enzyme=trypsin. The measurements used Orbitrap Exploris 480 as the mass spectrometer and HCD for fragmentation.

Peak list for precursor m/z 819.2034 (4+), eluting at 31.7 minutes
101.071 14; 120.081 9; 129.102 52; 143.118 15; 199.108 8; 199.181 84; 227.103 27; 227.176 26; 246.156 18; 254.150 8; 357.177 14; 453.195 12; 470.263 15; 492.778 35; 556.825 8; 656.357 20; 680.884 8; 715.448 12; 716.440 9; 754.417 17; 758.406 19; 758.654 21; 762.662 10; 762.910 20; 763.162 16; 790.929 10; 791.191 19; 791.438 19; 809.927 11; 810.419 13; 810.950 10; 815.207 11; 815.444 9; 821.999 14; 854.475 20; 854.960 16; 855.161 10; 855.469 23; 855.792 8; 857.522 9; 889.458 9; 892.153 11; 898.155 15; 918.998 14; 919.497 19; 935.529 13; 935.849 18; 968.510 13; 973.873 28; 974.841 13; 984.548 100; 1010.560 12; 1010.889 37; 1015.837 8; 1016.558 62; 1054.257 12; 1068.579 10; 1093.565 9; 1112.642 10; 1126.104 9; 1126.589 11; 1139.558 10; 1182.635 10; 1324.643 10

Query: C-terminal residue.
Arginine, i.e. R.

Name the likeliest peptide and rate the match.
IIQDLQAKIDGNKESLFTFKPGDVKLEAR
Reliability: almost certain, 99%

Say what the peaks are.
101.071 is imm(Q); 120.081 is imm(F); 199.181 is a2; 227.176 is b2; 246.156 is y2; 357.177 is internal IQD; 470.263 is b4; 492.778 is y9^2; 556.825 is y10^2; 680.884 is y12^2; 715.448 is y6; 754.417 is y13^2; 762.662 is y27^4; 762.910 is y27^4 isotope; 763.162 is y27^4 2nd isotope; 790.929 is y28^4; 815.444 is b22^3; 854.475 is y15^2; 918.998 is y16^2; 919.497 is y16^2 isotope; 984.548 is y9; 1068.579 is y19^2; 1112.642 is y10; 1182.635 is y21^2